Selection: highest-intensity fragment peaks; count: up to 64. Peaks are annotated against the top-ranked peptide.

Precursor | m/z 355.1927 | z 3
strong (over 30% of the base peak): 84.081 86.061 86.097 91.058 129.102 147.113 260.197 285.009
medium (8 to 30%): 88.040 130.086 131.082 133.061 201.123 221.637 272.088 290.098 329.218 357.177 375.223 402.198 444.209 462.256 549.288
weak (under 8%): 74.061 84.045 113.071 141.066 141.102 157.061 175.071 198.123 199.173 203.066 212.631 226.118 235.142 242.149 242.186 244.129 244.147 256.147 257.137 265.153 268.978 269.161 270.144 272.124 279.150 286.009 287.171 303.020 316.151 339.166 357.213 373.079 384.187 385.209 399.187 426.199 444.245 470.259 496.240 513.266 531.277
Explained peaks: y(1) at 147.113 | y(1)++ at 74.061 | y(2) at 260.197 | y(3) at 375.223 | y(4) at 462.256 | y(5) at 549.288 | b(2) at 287.171 | b(3) at 402.198 | y(1)-H2O at 129.102 | y(1)-NH3 at 130.086 | y(2)-H2O at 242.186 | y(3)-H2O at 357.213 | y(4)-H2O at 444.245 | y(5)-H2O at 531.277 | b(2)-H2O at 269.161 | b(2)-NH3 at 270.144 | b(3)-H2O at 384.187 | a(1) at 131.082 | int(SS-H2O) at 157.061 | int(SS) at 175.071 | int(LS) at 201.123 | int(SD) at 203.066 | int(KD) at 244.129 | int(SSD-H2O) at 272.088 | int(SSD) at 290.098 | int(DLS) at 316.151 | imm. K-NH3 at 84.081 | imm. L/I at 86.097 | imm. D at 88.040
Proposed peptides:
#1 (+57.02)-TKDLSSDIK (prob. 0.70)

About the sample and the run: Sample: Rattus norvegicus. Experimental condition: method: nanoLC-MS/MS, data-dependent acquisition, label-free. Cleaved with trypsin.